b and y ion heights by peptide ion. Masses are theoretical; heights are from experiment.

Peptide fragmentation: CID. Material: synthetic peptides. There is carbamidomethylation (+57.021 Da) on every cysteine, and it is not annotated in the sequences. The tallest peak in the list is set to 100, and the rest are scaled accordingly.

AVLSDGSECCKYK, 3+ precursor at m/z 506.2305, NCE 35
{"mz": 147.113, "i": 1} y1
{"mz": 155.592, "i": 1} y2++
{"mz": 171.113, "i": 35} b2
{"mz": 284.197, "i": 7} b3
{"mz": 310.176, "i": 1} y2
{"mz": 371.229, "i": 2} b4
{"mz": 379.670, "i": 1} y5++
{"mz": 438.271, "i": 1} y3
{"mz": 486.256, "i": 3} b5
{"mz": 487.707, "i": 3} y7++
{"mz": 516.218, "i": 9} y8++
{"mz": 543.277, "i": 1} b6
{"mz": 573.731, "i": 12} y9++
{"mz": 598.302, "i": 1} y4
{"mz": 617.247, "i": 100} y10++
{"mz": 685.789, "i": 1} b12++
{"mz": 723.324, "i": 8} y12++
{"mz": 758.332, "i": 1} y5
{"mz": 759.352, "i": 1} b8
{"mz": 919.383, "i": 1} b9
{"mz": 1031.428, "i": 1} y8

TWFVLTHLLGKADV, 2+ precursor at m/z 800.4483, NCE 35
{"mz": 233.113, "i": 1} y2
{"mz": 288.134, "i": 9} b2
{"mz": 304.150, "i": 1} y3
{"mz": 358.221, "i": 1} y7++
{"mz": 432.245, "i": 4} y4
{"mz": 435.203, "i": 10} b3
{"mz": 443.235, "i": 1} b7++
{"mz": 477.274, "i": 1} y9++
{"mz": 489.267, "i": 19} y5
{"mz": 534.271, "i": 5} b4
{"mz": 556.319, "i": 1} b9++
{"mz": 583.351, "i": 2} y11++
{"mz": 602.351, "i": 13} y6
{"mz": 647.355, "i": 5} b5
{"mz": 648.877, "i": 5} b11++
{"mz": 656.885, "i": 13} y12++
{"mz": 684.395, "i": 37} b12++
{"mz": 715.435, "i": 7} y7
{"mz": 741.909, "i": 100} b13++
{"mz": 748.403, "i": 2} b6
{"mz": 749.924, "i": 2} y13++
{"mz": 852.494, "i": 12} y8
{"mz": 885.462, "i": 5} b7
{"mz": 953.541, "i": 17} y9
{"mz": 998.546, "i": 18} b8
{"mz": 1066.625, "i": 17} y10
{"mz": 1111.630, "i": 49} b9
{"mz": 1165.694, "i": 9} y11
{"mz": 1168.651, "i": 13} b10
{"mz": 1296.746, "i": 4} b11
{"mz": 1312.762, "i": 8} y12
{"mz": 1367.783, "i": 1} b12
{"mz": 1498.842, "i": 1} y13

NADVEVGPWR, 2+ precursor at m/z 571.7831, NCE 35
{"mz": 175.119, "i": 2} y1
{"mz": 186.087, "i": 15} b2
{"mz": 301.114, "i": 16} b3
{"mz": 361.198, "i": 2} y2
{"mz": 372.195, "i": 8} y6++
{"mz": 400.183, "i": 29} b4
{"mz": 421.730, "i": 1} y7++
{"mz": 458.251, "i": 32} y3
{"mz": 479.243, "i": 2} y8++
{"mz": 514.762, "i": 5} y9++
{"mz": 515.273, "i": 100} y4
{"mz": 529.225, "i": 28} b5
{"mz": 614.341, "i": 45} y5
{"mz": 628.294, "i": 55} b6
{"mz": 685.315, "i": 18} b7
{"mz": 743.383, "i": 76} y6
{"mz": 782.368, "i": 1} b8
{"mz": 842.452, "i": 34} y7
{"mz": 957.479, "i": 54} y8
{"mz": 968.447, "i": 4} b9
{"mz": 1028.516, "i": 1} y9

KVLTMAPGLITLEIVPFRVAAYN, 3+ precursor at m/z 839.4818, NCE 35
{"mz": 287.175, "i": 1} b5++
{"mz": 296.124, "i": 6} y2
{"mz": 341.255, "i": 1} b3
{"mz": 347.188, "i": 1} y6++
{"mz": 367.161, "i": 7} y3
{"mz": 371.220, "i": 1} b7++
{"mz": 438.198, "i": 2} y4
{"mz": 442.302, "i": 1} b4
{"mz": 456.273, "i": 1} b9++
{"mz": 469.248, "i": 8} y8++
{"mz": 518.782, "i": 2} y9++
{"mz": 537.267, "i": 2} y5
{"mz": 563.339, "i": 1} b11++
{"mz": 573.343, "i": 5} b5
{"mz": 575.324, "i": 1} y10++
{"mz": 619.881, "i": 1} b12++
{"mz": 644.380, "i": 9} b6
{"mz": 684.402, "i": 9} b13++
{"mz": 693.368, "i": 5} y6
{"mz": 696.388, "i": 1} y12++
{"mz": 740.944, "i": 18} b14++
{"mz": 741.433, "i": 32} b7
{"mz": 790.478, "i": 41} b15++
{"mz": 798.454, "i": 2} b8
{"mz": 803.454, "i": 2} y14++
{"mz": 859.996, "i": 1} y15++
{"mz": 888.506, "i": 1} y16++
{"mz": 911.538, "i": 1} b9
{"mz": 912.539, "i": 2} b17++
{"mz": 937.033, "i": 11} y17++
{"mz": 937.489, "i": 69} y8
{"mz": 972.551, "i": 1} y18++
{"mz": 990.589, "i": 10} b18++
{"mz": 1024.622, "i": 2} b10
{"mz": 1036.557, "i": 12} y9
{"mz": 1040.124, "i": 17} b19++
{"mz": 1075.642, "i": 86} b20++
{"mz": 1088.595, "i": 3} y20++
{"mz": 1111.161, "i": 100} b21++
{"mz": 1125.670, "i": 1} b11
{"mz": 1145.137, "i": 1} y21++
{"mz": 1149.641, "i": 3} y10
{"mz": 1192.692, "i": 23} b22++
{"mz": 1194.672, "i": 2} y22++
{"mz": 1238.754, "i": 1} b12
{"mz": 1278.684, "i": 2} y11
{"mz": 1367.797, "i": 1} b13
{"mz": 1391.768, "i": 1} y12
{"mz": 1480.881, "i": 1} b14
{"mz": 1492.816, "i": 1} y13
{"mz": 1579.949, "i": 2} b15
{"mz": 1605.900, "i": 1} y14
{"mz": 1944.095, "i": 1} y18

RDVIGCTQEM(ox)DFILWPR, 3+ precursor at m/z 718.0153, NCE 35
{"mz": 229.629, "i": 1} y3++
{"mz": 272.135, "i": 33} b2
{"mz": 272.172, "i": 33} y2
{"mz": 351.174, "i": 1} b6++
{"mz": 371.204, "i": 1} b3
{"mz": 401.697, "i": 1} b7++
{"mz": 416.247, "i": 1} y6++
{"mz": 458.251, "i": 59} y3
{"mz": 465.727, "i": 1} b8++
{"mz": 484.288, "i": 8} b4
{"mz": 530.248, "i": 3} b9++
{"mz": 541.309, "i": 2} b5
{"mz": 547.279, "i": 2} y8++
{"mz": 571.335, "i": 29} y4
{"mz": 603.766, "i": 5} b10++
{"mz": 611.800, "i": 3} y9++
{"mz": 661.279, "i": 4} b11++
{"mz": 675.829, "i": 4} y10++
{"mz": 684.419, "i": 13} y5
{"mz": 701.340, "i": 6} b6
{"mz": 726.353, "i": 2} y11++
{"mz": 734.813, "i": 15} b12++
{"mz": 791.355, "i": 42} b13++
{"mz": 802.388, "i": 3} b7
{"mz": 806.368, "i": 1} y12++
{"mz": 831.488, "i": 6} y6
{"mz": 834.879, "i": 8} y13++
{"mz": 847.897, "i": 83} b14++
{"mz": 891.421, "i": 1} y14++
{"mz": 930.446, "i": 3} b8
{"mz": 940.937, "i": 100} b15++
{"mz": 940.955, "i": 100} y15++
{"mz": 946.515, "i": 4} y7
{"mz": 989.464, "i": 3} b16++
{"mz": 998.469, "i": 1} y16++
{"mz": 1059.489, "i": 1} b9
{"mz": 1093.550, "i": 3} y8
{"mz": 1206.524, "i": 1} b10
{"mz": 1222.593, "i": 2} y9
{"mz": 1321.551, "i": 1} b11
{"mz": 1350.651, "i": 1} y10
{"mz": 1451.699, "i": 1} y11
{"mz": 1468.620, "i": 1} b12
{"mz": 1581.704, "i": 1} b13
{"mz": 1694.788, "i": 1} b14

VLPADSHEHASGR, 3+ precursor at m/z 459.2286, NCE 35
{"mz": 175.119, "i": 1} y1
{"mz": 213.160, "i": 11} b2
{"mz": 232.140, "i": 1} y2
{"mz": 264.138, "i": 1} y5++
{"mz": 310.213, "i": 1} b3
{"mz": 319.172, "i": 1} y3
{"mz": 328.659, "i": 1} y6++
{"mz": 381.250, "i": 1} b4
{"mz": 397.189, "i": 1} y7++
{"mz": 440.705, "i": 3} y8++
{"mz": 493.738, "i": 1} b9++
{"mz": 496.277, "i": 1} b5
{"mz": 498.218, "i": 1} y9++
{"mz": 527.268, "i": 1} y5
{"mz": 529.257, "i": 1} b10++
{"mz": 533.737, "i": 2} y10++
{"mz": 582.263, "i": 100} y11++
{"mz": 601.283, "i": 1} b12++
{"mz": 638.805, "i": 1} y12++
{"mz": 656.311, "i": 1} y6
{"mz": 720.367, "i": 1} b7
{"mz": 849.410, "i": 1} b8
{"mz": 880.402, "i": 1} y8

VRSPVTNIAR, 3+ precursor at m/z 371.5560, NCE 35
{"mz": 172.108, "i": 7} b3++
{"mz": 175.119, "i": 17} y1
{"mz": 180.124, "i": 2} y3++
{"mz": 220.634, "i": 11} b4++
{"mz": 237.145, "i": 17} y4++
{"mz": 246.156, "i": 59} y2
{"mz": 256.177, "i": 100} b2
{"mz": 270.169, "i": 47} b5++
{"mz": 287.669, "i": 72} y5++
{"mz": 320.692, "i": 61} b6++
{"mz": 337.203, "i": 2} y6++
{"mz": 343.209, "i": 10} b3
{"mz": 359.240, "i": 36} y3
{"mz": 377.714, "i": 14} b7++
{"mz": 385.730, "i": 7} y7++
{"mz": 429.246, "i": 4} y8++
{"mz": 434.256, "i": 60} b8++
{"mz": 440.262, "i": 6} b4
{"mz": 469.775, "i": 6} b9++
{"mz": 473.283, "i": 48} y4
{"mz": 507.296, "i": 4} y9++
{"mz": 539.330, "i": 48} b5
{"mz": 574.331, "i": 42} y5
{"mz": 640.378, "i": 11} b6
{"mz": 673.399, "i": 1} y6
{"mz": 754.421, "i": 8} b7
{"mz": 770.452, "i": 1} y7

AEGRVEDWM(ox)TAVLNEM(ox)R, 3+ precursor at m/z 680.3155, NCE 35
{"mz": 201.087, "i": 3} b2
{"mz": 207.608, "i": 1} b4++
{"mz": 226.102, "i": 4} y3++
{"mz": 257.143, "i": 1} b5++
{"mz": 258.108, "i": 6} b3
{"mz": 283.124, "i": 2} y4++
{"mz": 321.664, "i": 1} b6++
{"mz": 322.154, "i": 10} y2
{"mz": 339.666, "i": 8} y5++
{"mz": 379.177, "i": 2} b7++
{"mz": 389.200, "i": 10} y6++
{"mz": 414.210, "i": 5} b4
{"mz": 424.718, "i": 3} y7++
{"mz": 451.197, "i": 22} y3
{"mz": 472.217, "i": 8} b8++
{"mz": 475.242, "i": 9} y8++
{"mz": 513.278, "i": 7} b5
{"mz": 545.735, "i": 26} b9++
{"mz": 565.240, "i": 100} y4
{"mz": 596.259, "i": 25} b10++
{"mz": 631.777, "i": 79} b11++
{"mz": 641.800, "i": 16} y10++
{"mz": 642.321, "i": 28} b6
{"mz": 678.324, "i": 1} y5
{"mz": 699.313, "i": 3} y11++
{"mz": 737.853, "i": 35} b13++
{"mz": 757.348, "i": 21} b7
{"mz": 777.392, "i": 94} y6
{"mz": 794.875, "i": 13} b14++
{"mz": 813.369, "i": 6} y13++
{"mz": 848.429, "i": 31} y7
{"mz": 859.396, "i": 20} b15++
{"mz": 891.419, "i": 8} y14++
{"mz": 919.930, "i": 18} y15++
{"mz": 932.914, "i": 14} b16++
{"mz": 943.427, "i": 12} b8
{"mz": 949.477, "i": 23} y8
{"mz": 984.451, "i": 2} y16++
{"mz": 1090.462, "i": 5} b9
{"mz": 1096.513, "i": 1} y9
{"mz": 1191.510, "i": 2} b10
{"mz": 1262.547, "i": 3} b11
{"mz": 1361.615, "i": 1} b12
{"mz": 1474.699, "i": 1} b13

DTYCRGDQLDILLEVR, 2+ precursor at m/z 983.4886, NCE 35
{"mz": 274.187, "i": 1} y2
{"mz": 380.145, "i": 1} b3
{"mz": 403.230, "i": 1} y3
{"mz": 516.314, "i": 2} y4
{"mz": 540.176, "i": 1} b4
{"mz": 549.830, "i": 1} y9++
{"mz": 555.238, "i": 1} b9++
{"mz": 607.343, "i": 1} y10++
{"mz": 612.751, "i": 2} b10++
{"mz": 629.398, "i": 3} y5
{"mz": 669.293, "i": 2} b11++
{"mz": 696.277, "i": 3} b5
{"mz": 713.904, "i": 3} y12++
{"mz": 725.835, "i": 2} b12++
{"mz": 742.482, "i": 42} y6
{"mz": 753.298, "i": 7} b6
{"mz": 782.377, "i": 1} b13++
{"mz": 793.920, "i": 3} y13++
{"mz": 846.898, "i": 2} b14++
{"mz": 857.509, "i": 4} y7
{"mz": 868.325, "i": 27} b7
{"mz": 875.451, "i": 5} y14++
{"mz": 896.433, "i": 2} b15++
{"mz": 925.975, "i": 100} y15++
{"mz": 970.593, "i": 3} y8
{"mz": 996.384, "i": 1} b8
{"mz": 1098.652, "i": 29} y9
{"mz": 1109.468, "i": 8} b9
{"mz": 1213.679, "i": 1} y10
{"mz": 1224.495, "i": 42} b10
{"mz": 1270.700, "i": 10} y11
{"mz": 1337.579, "i": 4} b11
{"mz": 1426.801, "i": 1} y12
{"mz": 1450.663, "i": 4} b12
{"mz": 1563.747, "i": 4} b13
{"mz": 1586.832, "i": 1} y13
{"mz": 1692.790, "i": 14} b14
{"mz": 1749.895, "i": 1} y14
{"mz": 1791.858, "i": 5} b15

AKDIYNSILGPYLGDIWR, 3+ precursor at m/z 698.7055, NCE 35
{"mz": 200.139, "i": 1} b2
{"mz": 237.645, "i": 1} y3++
{"mz": 295.158, "i": 1} y4++
{"mz": 296.160, "i": 1} b5++
{"mz": 315.166, "i": 2} b3
{"mz": 323.669, "i": 1} y5++
{"mz": 353.182, "i": 1} b6++
{"mz": 361.198, "i": 5} y2
{"mz": 380.211, "i": 1} y6++
{"mz": 396.698, "i": 1} b7++
{"mz": 428.250, "i": 4} b4
{"mz": 453.240, "i": 3} b8++
{"mz": 461.743, "i": 2} y7++
{"mz": 474.282, "i": 6} y3
{"mz": 509.782, "i": 5} b9++
{"mz": 510.269, "i": 48} y8++
{"mz": 538.780, "i": 36} y9++
{"mz": 586.819, "i": 3} b11++
{"mz": 589.309, "i": 12} y4
{"mz": 591.314, "i": 6} b5
{"mz": 595.322, "i": 32} y10++
{"mz": 646.331, "i": 100} y5
{"mz": 651.864, "i": 5} y11++
{"mz": 668.351, "i": 17} b12++
{"mz": 705.357, "i": 2} b6
{"mz": 752.401, "i": 3} y13++
{"mz": 753.404, "i": 6} b14++
{"mz": 759.415, "i": 24} y6
{"mz": 792.389, "i": 4} b7
{"mz": 810.917, "i": 5} b15++
{"mz": 833.933, "i": 9} y14++
{"mz": 890.475, "i": 2} y15++
{"mz": 905.473, "i": 18} b8
{"mz": 922.478, "i": 5} y7
{"mz": 1018.557, "i": 28} b9
{"mz": 1019.531, "i": 45} y8
{"mz": 1075.578, "i": 27} b10
{"mz": 1076.552, "i": 42} y9
{"mz": 1172.631, "i": 2} b11
{"mz": 1189.636, "i": 9} y10
{"mz": 1302.720, "i": 1} y11
{"mz": 1335.694, "i": 1} b12
{"mz": 1505.800, "i": 1} b14
{"mz": 1620.827, "i": 1} b15
{"mz": 1733.911, "i": 1} b16

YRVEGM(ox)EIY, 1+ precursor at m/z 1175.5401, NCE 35
{"mz": 419.240, "i": 3} b3
{"mz": 424.208, "i": 1} y3
{"mz": 548.283, "i": 100} b4
{"mz": 571.243, "i": 1} y4
{"mz": 605.304, "i": 2} b5
{"mz": 628.265, "i": 1} y5
{"mz": 752.340, "i": 3} b6
{"mz": 757.307, "i": 1} y6
{"mz": 856.376, "i": 2} y7
{"mz": 881.382, "i": 34} b7
{"mz": 994.466, "i": 30} b8
{"mz": 1012.477, "i": 19} y8

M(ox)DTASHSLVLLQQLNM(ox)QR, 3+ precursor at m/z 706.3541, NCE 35
{"mz": 263.070, "i": 1} b2
{"mz": 282.632, "i": 1} y4++
{"mz": 303.178, "i": 11} y2
{"mz": 330.126, "i": 1} b6++
{"mz": 339.174, "i": 2} y5++
{"mz": 364.117, "i": 1} b3
{"mz": 403.203, "i": 5} y6++
{"mz": 430.184, "i": 1} b8++
{"mz": 435.154, "i": 1} b4
{"mz": 450.213, "i": 18} y3
{"mz": 467.232, "i": 8} y7++
{"mz": 479.719, "i": 8} b9++
{"mz": 522.186, "i": 7} b5
{"mz": 523.774, "i": 8} y8++
{"mz": 536.261, "i": 39} b10++
{"mz": 564.256, "i": 70} y4
{"mz": 580.316, "i": 12} y9++
{"mz": 592.803, "i": 35} b11++
{"mz": 629.850, "i": 1} y10++
{"mz": 656.832, "i": 46} b12++
{"mz": 659.245, "i": 5} b6
{"mz": 677.340, "i": 42} y5
{"mz": 686.392, "i": 5} y11++
{"mz": 720.861, "i": 44} b13++
{"mz": 746.277, "i": 3} b7
{"mz": 777.403, "i": 100} b14++
{"mz": 798.438, "i": 1} y13++
{"mz": 805.398, "i": 28} y6
{"mz": 834.425, "i": 31} b15++
{"mz": 859.361, "i": 7} b8
{"mz": 907.942, "i": 39} b16++
{"mz": 927.996, "i": 3} y16++
{"mz": 933.457, "i": 27} y7
{"mz": 958.430, "i": 26} b9
{"mz": 985.510, "i": 1} y17++
{"mz": 1046.541, "i": 5} y8
{"mz": 1071.514, "i": 22} b10
{"mz": 1159.625, "i": 1} y9
{"mz": 1184.598, "i": 14} b11
{"mz": 1258.694, "i": 1} y10
{"mz": 1312.657, "i": 5} b12
{"mz": 1371.778, "i": 1} y11
{"mz": 1440.715, "i": 1} b13
{"mz": 1553.799, "i": 1} b14